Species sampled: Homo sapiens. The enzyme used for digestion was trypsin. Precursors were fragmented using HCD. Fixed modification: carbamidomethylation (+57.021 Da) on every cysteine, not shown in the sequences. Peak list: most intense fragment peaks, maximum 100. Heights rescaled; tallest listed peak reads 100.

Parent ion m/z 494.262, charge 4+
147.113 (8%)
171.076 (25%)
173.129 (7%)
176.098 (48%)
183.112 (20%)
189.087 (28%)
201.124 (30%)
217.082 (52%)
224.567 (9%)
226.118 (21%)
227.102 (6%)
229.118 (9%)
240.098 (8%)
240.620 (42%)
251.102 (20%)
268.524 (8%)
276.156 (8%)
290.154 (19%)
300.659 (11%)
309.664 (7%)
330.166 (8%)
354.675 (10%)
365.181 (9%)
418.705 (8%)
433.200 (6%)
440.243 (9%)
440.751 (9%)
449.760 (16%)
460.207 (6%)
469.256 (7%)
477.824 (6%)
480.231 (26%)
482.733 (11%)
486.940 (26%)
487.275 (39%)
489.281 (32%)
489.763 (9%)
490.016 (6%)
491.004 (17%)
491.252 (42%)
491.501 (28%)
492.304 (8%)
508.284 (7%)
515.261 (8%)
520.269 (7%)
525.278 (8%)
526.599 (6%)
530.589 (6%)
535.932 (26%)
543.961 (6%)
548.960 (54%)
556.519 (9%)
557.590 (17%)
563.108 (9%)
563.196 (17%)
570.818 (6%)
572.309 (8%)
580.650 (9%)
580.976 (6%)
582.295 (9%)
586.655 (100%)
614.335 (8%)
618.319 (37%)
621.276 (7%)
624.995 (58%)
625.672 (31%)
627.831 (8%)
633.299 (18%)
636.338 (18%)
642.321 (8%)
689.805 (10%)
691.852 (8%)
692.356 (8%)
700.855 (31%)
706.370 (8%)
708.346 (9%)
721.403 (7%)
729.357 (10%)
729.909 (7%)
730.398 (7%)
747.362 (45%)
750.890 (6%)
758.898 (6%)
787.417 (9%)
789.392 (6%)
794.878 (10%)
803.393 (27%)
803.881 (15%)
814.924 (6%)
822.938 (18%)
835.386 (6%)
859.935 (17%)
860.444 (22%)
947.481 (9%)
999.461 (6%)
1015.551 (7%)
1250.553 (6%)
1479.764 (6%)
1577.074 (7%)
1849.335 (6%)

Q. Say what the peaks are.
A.
m/z 586.655: y_15³⁺
m/z 624.995: y_16³⁺
m/z 548.960: y_14³⁺
m/z 217.082: b_2
m/z 747.362: y_6
m/z 487.275: y_12³⁺+i
m/z 618.319: y_5
m/z 489.281: y_4
m/z 189.087: a_2
m/z 486.940: y_12³⁺
m/z 860.444: y_7
m/z 822.938: y_14²⁺
m/z 300.659: y_5-H2O²⁺
m/z 729.357: y_6-H2O
m/z 947.481: y_8
m/z 787.417: y_13²⁺
m/z 489.763: prec-H2O⁴⁺
m/z 440.243: y_15⁴⁺
m/z 365.181: y_6-H2O²⁺
m/z 515.261: y_9-NH3²⁺
m/z 525.278: y_13³⁺
m/z 330.166: b_3
m/z 614.335: b_11²⁺
m/z 147.113: y_1
m/z 729.909: y_12²⁺
m/z 309.664: y_5²⁺
m/z 490.016: prec-H2O⁴⁺+i

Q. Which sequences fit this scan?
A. TDLADKRQVSIEEGERK (99%)